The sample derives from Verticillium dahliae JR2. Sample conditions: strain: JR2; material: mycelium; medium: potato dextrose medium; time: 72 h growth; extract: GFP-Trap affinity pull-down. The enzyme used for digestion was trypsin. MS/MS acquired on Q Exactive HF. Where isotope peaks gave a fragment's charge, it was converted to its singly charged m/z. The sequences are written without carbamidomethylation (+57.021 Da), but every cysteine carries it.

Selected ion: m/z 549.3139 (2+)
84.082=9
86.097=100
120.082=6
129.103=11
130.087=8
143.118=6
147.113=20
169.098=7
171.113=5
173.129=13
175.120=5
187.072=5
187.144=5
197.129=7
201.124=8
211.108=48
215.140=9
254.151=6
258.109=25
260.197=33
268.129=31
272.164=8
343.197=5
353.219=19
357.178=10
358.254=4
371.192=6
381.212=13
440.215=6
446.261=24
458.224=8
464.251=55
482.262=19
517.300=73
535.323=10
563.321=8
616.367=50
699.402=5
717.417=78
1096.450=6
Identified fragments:
147.113,y1 +K
260.197,y2 +I
446.261,y4 +GE
517.300,y5 +A
616.367,y6 +V
717.417,y7 +T
211.108,b2 +LN(-17.03)
268.129,b3 +G
381.212,b4 +L
482.262,b5 +T
129.103,y1-H2O
130.087,y1-NH3
699.402,y7-H2O
464.251,b5-H2O
563.321,b6-H2O
353.219,a4
143.118,int. GL-CO
171.113,int. GL
173.129,int. TV-CO
187.072,int. GE
187.144,int. LT-CO
197.129,int. LT-H2O
201.124,int. TV
215.140,int. LT
258.109,int. AGE
357.178,int. VAGE
371.192,int. AGEI
84.082,imm(K-NH3)
86.097,imm(L/I)
Candidates:
- LN(-17.03)GLTVAGEIK (prob. 0.75)
Neutral mass: 1096.613 Da